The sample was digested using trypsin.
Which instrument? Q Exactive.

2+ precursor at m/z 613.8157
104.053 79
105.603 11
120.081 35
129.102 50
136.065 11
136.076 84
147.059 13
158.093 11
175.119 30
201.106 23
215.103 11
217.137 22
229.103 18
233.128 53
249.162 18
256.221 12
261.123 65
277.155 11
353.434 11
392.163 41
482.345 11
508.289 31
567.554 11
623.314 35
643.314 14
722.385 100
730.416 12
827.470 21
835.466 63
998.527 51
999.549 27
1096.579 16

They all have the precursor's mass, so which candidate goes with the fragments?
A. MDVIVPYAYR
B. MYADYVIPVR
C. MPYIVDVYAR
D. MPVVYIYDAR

Option C.

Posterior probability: 99%
Fragment matches:
* 104.053 = Imm-M
* 136.076 = Imm-Y
* 158.093 = y1-NH3
* 175.119 = y1
* 201.106 = a2
* 215.103 = internal VD
* 229.103 = b2
* 233.128 = internal PY-CO
* 249.162 = internal YI-CO
* 261.123 = internal PY
* 277.155 = internal YI
* 392.163 = b3
* 508.289 = y4
* 623.314 = y5
* 722.385 = y6
* 835.466 = y7
* 998.527 = y8